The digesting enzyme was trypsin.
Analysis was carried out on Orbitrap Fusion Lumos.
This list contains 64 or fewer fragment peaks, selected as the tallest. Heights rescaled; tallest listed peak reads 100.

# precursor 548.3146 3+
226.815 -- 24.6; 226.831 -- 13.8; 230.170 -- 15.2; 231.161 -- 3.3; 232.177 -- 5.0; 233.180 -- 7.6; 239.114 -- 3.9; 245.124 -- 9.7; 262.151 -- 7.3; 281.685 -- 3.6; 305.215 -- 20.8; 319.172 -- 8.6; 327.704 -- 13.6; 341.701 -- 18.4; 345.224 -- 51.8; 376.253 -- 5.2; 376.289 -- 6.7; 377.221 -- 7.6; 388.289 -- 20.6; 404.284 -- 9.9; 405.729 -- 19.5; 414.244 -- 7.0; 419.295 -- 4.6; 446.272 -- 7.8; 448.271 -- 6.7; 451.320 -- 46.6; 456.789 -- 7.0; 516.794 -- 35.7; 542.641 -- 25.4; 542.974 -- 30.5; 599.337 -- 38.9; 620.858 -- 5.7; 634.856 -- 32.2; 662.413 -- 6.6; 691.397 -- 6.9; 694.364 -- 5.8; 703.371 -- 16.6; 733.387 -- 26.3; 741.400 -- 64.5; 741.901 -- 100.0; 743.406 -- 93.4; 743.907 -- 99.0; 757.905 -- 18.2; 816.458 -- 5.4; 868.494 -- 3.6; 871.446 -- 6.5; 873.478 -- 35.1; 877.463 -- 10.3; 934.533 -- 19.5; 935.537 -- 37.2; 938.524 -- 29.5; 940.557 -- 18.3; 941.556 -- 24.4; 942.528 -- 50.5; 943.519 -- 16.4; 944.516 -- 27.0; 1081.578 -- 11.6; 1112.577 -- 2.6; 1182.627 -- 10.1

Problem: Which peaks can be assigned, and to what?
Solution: 599.337 is b8++; 873.478 is y8+; 634.856 is b9++; 542.974 is parent-NH3+++ iso1; 944.516 is y9+; 542.641 is parent-NH3+++; 305.215 is whole tag; 405.729 is b5-NH3++; 341.701 is b3-NH3++; 940.557 is b6+; 703.371 is y6+; 1081.578 is y10+; 1182.627 is y11+; 245.124 is y2-NH3+; 446.272 is y4+; 377.221 is b4-NH3++; 262.151 is y2+; 414.244 is b5++; 691.397 is b10++; 816.458 is y7+; 281.685 is b2++; 231.161 is b1++

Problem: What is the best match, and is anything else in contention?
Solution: (tmtpro)-RTHAGIEQAISR, probability 0.99

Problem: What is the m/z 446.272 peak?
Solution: m/z 446.272: y4+, the last 4 residues (AISR), charge 1+.

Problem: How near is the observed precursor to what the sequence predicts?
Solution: m/z calculated: 548.3151. Resulting error: -1.0 ppm.